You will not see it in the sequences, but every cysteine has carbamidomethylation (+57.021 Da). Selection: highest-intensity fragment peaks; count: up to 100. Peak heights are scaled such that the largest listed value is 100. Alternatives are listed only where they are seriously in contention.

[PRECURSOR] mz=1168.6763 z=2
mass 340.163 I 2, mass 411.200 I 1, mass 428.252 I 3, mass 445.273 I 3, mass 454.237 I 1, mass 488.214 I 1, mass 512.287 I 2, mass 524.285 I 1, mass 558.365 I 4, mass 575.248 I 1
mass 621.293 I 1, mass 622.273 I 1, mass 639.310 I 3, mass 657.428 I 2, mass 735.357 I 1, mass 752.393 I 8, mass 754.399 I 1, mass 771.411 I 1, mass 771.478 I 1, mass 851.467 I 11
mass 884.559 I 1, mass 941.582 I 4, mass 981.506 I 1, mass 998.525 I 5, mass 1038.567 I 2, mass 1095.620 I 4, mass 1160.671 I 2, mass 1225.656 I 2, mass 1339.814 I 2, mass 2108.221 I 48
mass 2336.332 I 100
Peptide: VEPGANAIVFGLGGIGLNVIQGLK - secure, 99%
Modifications: none; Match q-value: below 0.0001; Precursor neutral mass: 2335.338 Da
What each peak is: 340.163 int PGAN; 411.200 int PGANA; 428.252 y4-17; 445.273 y4; 454.237 b5; 524.285 int PGANAI; 558.365 y5; 621.293 b7-18; 622.273 b7-17; 639.310 b7; 657.428 y6; 735.357 b8-17; 752.393 b8; 771.478 y7; 851.467 b9; 884.559 y8; 941.582 y9; 981.506 b10-17; 998.525 b10; 1225.656 b13; 2108.221 y22; 2336.332 p

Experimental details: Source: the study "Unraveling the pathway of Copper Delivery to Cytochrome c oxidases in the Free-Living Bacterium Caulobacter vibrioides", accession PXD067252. Organism: Caulobacter vibrioides NA1000. Conditions of this sample: strain: NA1000; material: whole cells. Enzyme: trypsin. Note that the instrument was timsTOF Pro.